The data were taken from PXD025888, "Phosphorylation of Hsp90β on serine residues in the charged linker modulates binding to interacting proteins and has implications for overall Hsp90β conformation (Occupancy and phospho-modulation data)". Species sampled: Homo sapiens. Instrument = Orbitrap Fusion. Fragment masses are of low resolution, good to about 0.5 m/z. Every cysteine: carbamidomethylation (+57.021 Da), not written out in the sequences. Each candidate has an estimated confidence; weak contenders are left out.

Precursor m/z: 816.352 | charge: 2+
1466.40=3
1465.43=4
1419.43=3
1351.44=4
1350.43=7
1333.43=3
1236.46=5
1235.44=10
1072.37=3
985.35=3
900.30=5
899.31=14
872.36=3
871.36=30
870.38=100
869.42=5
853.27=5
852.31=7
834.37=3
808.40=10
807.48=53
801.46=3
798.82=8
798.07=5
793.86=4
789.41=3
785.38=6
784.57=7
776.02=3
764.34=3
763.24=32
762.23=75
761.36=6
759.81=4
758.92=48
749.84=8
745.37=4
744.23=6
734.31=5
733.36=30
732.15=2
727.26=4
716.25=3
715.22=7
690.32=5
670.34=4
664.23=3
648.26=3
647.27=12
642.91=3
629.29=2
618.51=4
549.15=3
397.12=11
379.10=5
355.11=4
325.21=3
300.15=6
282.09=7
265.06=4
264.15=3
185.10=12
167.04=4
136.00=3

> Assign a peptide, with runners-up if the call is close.
DR(+10.01)DYSDHPSGGSYR(+10.01) - firm, 99%

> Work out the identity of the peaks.
y8 at 870.38, b6 at 762.23, prec-H2O++ at 807.48, y13++ at 758.92, b6 isotope at 763.24, y7 at 733.36, y8 isotope at 871.36, b7 at 899.31, y1 at 185.10, b5 at 647.27, b3 at 397.12, y11 at 1235.44, y8-H2O at 852.31, b2 at 282.09, y12 at 1350.43, b6-H2O at 744.23, y11 isotope at 1236.46, b3-H2O at 379.10, b7 isotope at 900.30, b2-NH3 at 265.06, y1-H2O at 167.04, y12 isotope at 1351.44, b5 isotope at 648.26, y9 at 985.35, y5 at 549.15, y12-NH3 at 1333.43, y10 at 1072.37, b2-H2O at 264.15, Imm-Y at 136.00, b5-H2O at 629.29

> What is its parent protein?
RNA-binding motif protein, X chromosome (RBMX, P38159), residues 269 to 282 (not unique: other genes encoding it, 1).

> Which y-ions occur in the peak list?
y1, y5, y7, y8, y9, y10, y11, y12 and y13.

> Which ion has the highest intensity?
m/z 870.38 corresponds to y8, i.e. the last 8 residues (HPSGGSYR), charge 1+.

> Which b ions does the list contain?
b2, b3, b5, b6 and b7.